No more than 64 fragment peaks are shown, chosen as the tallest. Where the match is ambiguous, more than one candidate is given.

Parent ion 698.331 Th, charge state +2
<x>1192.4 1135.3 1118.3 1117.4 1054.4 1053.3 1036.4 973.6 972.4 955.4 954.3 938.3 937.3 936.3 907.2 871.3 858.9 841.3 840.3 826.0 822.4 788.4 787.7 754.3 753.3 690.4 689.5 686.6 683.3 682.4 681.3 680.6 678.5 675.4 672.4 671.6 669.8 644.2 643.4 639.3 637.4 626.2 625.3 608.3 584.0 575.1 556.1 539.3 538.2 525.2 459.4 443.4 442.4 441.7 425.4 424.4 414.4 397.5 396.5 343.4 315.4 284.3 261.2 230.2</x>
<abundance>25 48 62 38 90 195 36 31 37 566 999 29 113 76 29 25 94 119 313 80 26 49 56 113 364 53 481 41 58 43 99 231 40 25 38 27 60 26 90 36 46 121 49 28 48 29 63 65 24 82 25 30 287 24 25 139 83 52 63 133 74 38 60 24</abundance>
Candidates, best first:
* GGDLVNSGGNTYGGK - 0.99
Modifications: none
Elemental formula: C57H90N18O23
Theoretical neutral mass: 1394.6426 Da
Share of listed intensity explained: 78%
Bonds covered: 11 of 14
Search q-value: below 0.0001
From protein: Sterol carrier protein 2 (BEMITA_LOCUS4304, A0A9P0F0X0)
Protein positions: 319-333
Observed mass: 1394.647 Da
Order not fixed by the main ion series: G2-D3, G14-K15
Peak labels: y3 (261.2), y5 (525.2), y6 (639.3), y8 (753.3), y9 (840.3), y10 (954.3), y11 (1053.3), y12²⁺ (584.0), y14²⁺ (669.8), b3 (230.2), b4 (343.4), b5 (442.4), b6 (556.1), b7 (643.4), b10 (871.3), b11 (972.4), b13 (1192.4), y9-H2O (822.4), y10-H2O (936.3), y10-NH3 (937.3), y11-NH3 (1036.4), b6-H2O (538.2), b6-NH3 (539.3), b7-H2O (625.3), b7-NH3 (626.2), b8-NH3 (683.3), b12-H2O (1117.4), a5 (414.4), y4 or b5-H2O (424.4), p-H2O²⁺ (689.5), b5 isotope (443.4), y8 isotope (754.3), y9 isotope (841.3), y10-NH3 isotope (938.3), y10 isotope (955.4), y11 isotope (1054.4)

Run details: Source species: Bemisia tabaci. Conditions of this sample: material: whole adult insects; medium: cotton seedlings. Proteins were cut into peptides with trypsin. Measured on LTQ Orbitrap Velos. Fragment masses are of low resolution, good to about 0.5 m/z.